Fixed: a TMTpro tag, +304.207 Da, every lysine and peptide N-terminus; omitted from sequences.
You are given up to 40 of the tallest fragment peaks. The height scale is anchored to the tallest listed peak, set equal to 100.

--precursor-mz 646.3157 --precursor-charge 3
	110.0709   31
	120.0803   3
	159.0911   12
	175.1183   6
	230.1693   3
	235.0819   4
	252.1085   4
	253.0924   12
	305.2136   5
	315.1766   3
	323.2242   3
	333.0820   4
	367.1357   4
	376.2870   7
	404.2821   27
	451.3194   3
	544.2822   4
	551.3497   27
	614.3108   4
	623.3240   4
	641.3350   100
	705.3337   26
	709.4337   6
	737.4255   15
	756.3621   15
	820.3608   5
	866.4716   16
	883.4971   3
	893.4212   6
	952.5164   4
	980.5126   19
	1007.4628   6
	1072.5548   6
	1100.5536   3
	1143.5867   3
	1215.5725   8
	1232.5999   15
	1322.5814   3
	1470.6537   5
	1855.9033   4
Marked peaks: H immonium (110.07), F immonium (120.08), W immonium (159.09), y(1) (175.12), internal NH (252.11), internal HD (253.09), whole tag (305.21), y(3)-CH4SO (315.18), internal NHD (367.14), a(1) (376.29), b(1) (404.28), y(5)-CH4SO (544.28), b(2) (551.35), y(6)-CH4SO (641.34), y(6) (705.33), a(3) (709.43), b(3) (737.43), y(7)-CH4SO (756.36), y(7) (820.36), b(4) (866.47), y(8)-CH4SO (893.42), a(5) (952.52), b(5) (980.51), y(9)-CH4SO (1007.46), b(6)-NH3 (1100.55), b(7)-NH3 (1215.57), b(7) (1232.60), y(11)-CH4SO (1322.58)
Best candidate: VFWENHDPTQGM[Oxidation]R
Posterior probability: 0.99
PTMs: oxidation on M12; Chemical formula: C79[13C]7H126N22[15N]2O25S; Calculated mass: 1935.9222 Da; Mass error: +1.6 ppm; Bonds covered: 8 of 12; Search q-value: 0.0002; Source protein: Mitochondrial peptide methionine sulfoxide reductase (Msra, Q9D6Y7); Taxon: Mus musculus; Order taken from the database: P8-M12

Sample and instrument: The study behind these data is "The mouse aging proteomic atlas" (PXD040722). The sample originates from Mus musculus. The digestion used trypsin. Acquisition was done on Orbitrap Fusion Lumos.